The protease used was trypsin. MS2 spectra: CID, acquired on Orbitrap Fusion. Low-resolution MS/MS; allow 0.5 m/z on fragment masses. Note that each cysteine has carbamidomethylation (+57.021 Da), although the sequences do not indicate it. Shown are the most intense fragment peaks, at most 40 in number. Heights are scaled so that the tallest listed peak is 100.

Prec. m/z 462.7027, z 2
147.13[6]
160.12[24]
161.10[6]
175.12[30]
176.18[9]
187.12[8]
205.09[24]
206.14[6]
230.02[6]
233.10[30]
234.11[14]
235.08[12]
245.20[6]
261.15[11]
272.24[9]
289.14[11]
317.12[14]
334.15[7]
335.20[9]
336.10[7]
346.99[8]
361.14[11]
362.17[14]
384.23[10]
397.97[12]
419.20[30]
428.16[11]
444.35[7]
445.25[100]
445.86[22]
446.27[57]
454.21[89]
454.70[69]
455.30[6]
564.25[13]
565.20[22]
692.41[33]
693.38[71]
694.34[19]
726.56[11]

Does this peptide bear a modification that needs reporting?
No, none to report.

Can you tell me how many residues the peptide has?
Length: 8 residues.

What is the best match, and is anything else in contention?
MTGATQCR
Assignment confidence: 98%
Close rivals: nothing close

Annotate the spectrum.
175.12: y1
335.20: y2
564.25: y4
692.41: y6
233.10: b2
361.14: b4
317.12: y2-H2O
445.25: y3-H2O
205.09: a2